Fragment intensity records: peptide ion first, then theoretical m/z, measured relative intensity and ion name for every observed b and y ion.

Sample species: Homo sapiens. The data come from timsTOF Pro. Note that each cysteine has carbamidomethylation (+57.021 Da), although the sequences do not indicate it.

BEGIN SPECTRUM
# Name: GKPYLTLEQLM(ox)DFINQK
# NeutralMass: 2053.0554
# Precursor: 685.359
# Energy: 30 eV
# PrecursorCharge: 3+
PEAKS
pk 389.214 65.7 <y3>
pk 502.298 71.4 <y4>
pk 515.782 62.8 <b9^2>
pk 559.324 81.4 <b5>
pk 649.367 65.7 <y5>
pk 660.372 67.1 <b6>
pk 703.355 82.9 <b12^2>
pk 764.394 72.9 <y6>
pk 773.456 55.7 <b7>
pk 902.498 62.8 <b8>
pk 911.429 82.9 <y7>
pk 934.977 100.0 <y15^2>
pk 1030.557 52.9 <b9>
END SPECTRUM

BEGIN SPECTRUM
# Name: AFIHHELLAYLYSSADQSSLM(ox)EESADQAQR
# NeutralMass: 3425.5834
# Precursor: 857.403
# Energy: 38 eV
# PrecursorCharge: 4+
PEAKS
pk 303.178 54.4 <y2>
pk 332.197 19.0 <b3>
pk 368.182 41.5 <b6^2>
pk 374.215 38.8 <y3>
pk 388.188 6.8 <y7^2>
pk 424.724 42.8 <b7^2>
pk 481.266 46.3 <b8^2>
pk 502.273 58.5 <y4>
pk 516.785 100.0 <b9^2>
pk 517.231 29.9 <y9^2>
pk 590.749 50.3 <y10^2>
pk 598.317 43.5 <b10^2>
pk 617.300 85.7 <y5>
pk 647.291 45.6 <y11^2>
pk 654.859 29.9 <b11^2>
pk 688.337 48.3 <y6>
pk 735.357 29.9 <b6>
pk 736.390 33.3 <b12^2>
pk 775.369 55.1 <y7>
pk 823.422 38.1 <b14^2>
pk 848.441 35.4 <b7>
pk 891.384 25.9 <y16^2>
pk 904.412 7.5 <y8>
pk 916.454 30.6 <b16^2>
pk 961.525 21.8 <b8>
pk 978.416 19.7 <y18^2>
pk 1024.000 28.6 <b18^2>
pk 1032.562 46.3 <b9>
pk 1033.454 28.6 <y9>
pk 1059.948 49.7 <y19^2>
pk 1067.516 42.2 <b19^2>
pk 1116.490 17.0 <y20^2>
pk 1124.058 45.6 <b20^2>
pk 1180.490 7.5 <y10>
pk 1195.626 8.8 <b10>
pk 1197.575 49.0 <b21^2>
pk 1262.097 48.3 <b22^2>
pk 1293.574 9.5 <y11>
pk 1308.710 38.1 <b11>
pk 1326.618 19.0 <b23^2>
END SPECTRUM

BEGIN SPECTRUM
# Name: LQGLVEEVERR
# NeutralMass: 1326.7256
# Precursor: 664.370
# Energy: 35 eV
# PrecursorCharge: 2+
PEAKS
pk 242.150 48.5 <b2>
pk 299.171 39.2 <b3>
pk 331.220 89.7 <y2>
pk 412.255 60.8 <b4>
pk 511.324 82.5 <b5>
pk 559.331 25.8 <y4>
pk 688.374 97.9 <y5>
pk 817.416 30.9 <y6>
pk 868.477 30.9 <b8>
pk 916.485 100.0 <y7>
pk 997.520 22.7 <b9>
pk 1086.590 23.7 <y9>
pk 1153.621 32.0 <b10>
END SPECTRUM

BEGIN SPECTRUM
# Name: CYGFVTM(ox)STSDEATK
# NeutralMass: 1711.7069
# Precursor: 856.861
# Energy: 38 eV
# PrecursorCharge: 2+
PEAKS
pk 319.198 29.0 <y3>
pk 324.101 95.7 <b2>
pk 381.123 100.0 <b3>
pk 448.240 36.0 <y4>
pk 528.191 46.8 <b4>
pk 563.267 31.2 <y5>
pk 627.260 51.1 <b5>
pk 650.299 37.6 <y6>
pk 728.307 38.2 <b6>
pk 751.347 17.7 <y7>
pk 838.379 68.8 <y8>
pk 875.343 19.4 <b7>
pk 962.375 26.3 <b8>
pk 985.414 23.7 <y9>
pk 1063.422 36.5 <b9>
pk 1086.462 48.4 <y10>
pk 1185.530 34.9 <y11>
pk 1389.620 7.0 <y13>
pk 1566.609 11.3 <b14>
END SPECTRUM

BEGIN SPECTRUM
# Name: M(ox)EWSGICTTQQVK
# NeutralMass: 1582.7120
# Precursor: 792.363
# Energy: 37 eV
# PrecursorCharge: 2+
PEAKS
pk 246.181 19.5 <y2>
pk 277.085 23.0 <b2>
pk 374.240 50.2 <y3>
pk 463.165 83.9 <b3>
pk 502.298 34.1 <y4>
pk 550.197 50.2 <b4>
pk 603.346 34.9 <y5>
pk 607.218 48.7 <b5>
pk 704.394 41.8 <y6>
pk 720.302 41.4 <b6>
pk 864.424 100.0 <y7>
pk 880.333 21.5 <b7>
pk 977.508 26.0 <y8>
pk 1034.530 43.7 <y9>
pk 1082.428 23.0 <b9>
pk 1121.562 49.8 <y10>
pk 1210.487 16.9 <b10>
pk 1307.641 24.5 <y11>
pk 1338.545 18.0 <b11>
pk 1437.614 11.5 <b12>
END SPECTRUM

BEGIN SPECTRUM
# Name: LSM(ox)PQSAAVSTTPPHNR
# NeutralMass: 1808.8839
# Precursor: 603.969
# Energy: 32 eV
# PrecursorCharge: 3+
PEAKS
pk 310.667 54.7 <y5^2>
pk 348.159 26.8 <b3>
pk 455.230 11.5 <y8^2>
pk 523.274 77.0 <y4>
pk 573.270 27.1 <b5>
pk 575.802 14.4 <y11^2>
pk 620.326 100.0 <y5>
pk 660.302 17.7 <b6>
pk 721.374 30.4 <y6>
pk 731.339 11.5 <b7>
pk 731.873 56.0 <y14^2>
pk 802.376 17.7 <b8>
pk 818.393 15.6 <b16^2>
pk 822.422 35.8 <y7>
pk 901.445 18.1 <b9>
pk 909.454 24.3 <y8>
pk 1008.522 5.8 <y9>
pk 1079.559 9.1 <y10>
END SPECTRUM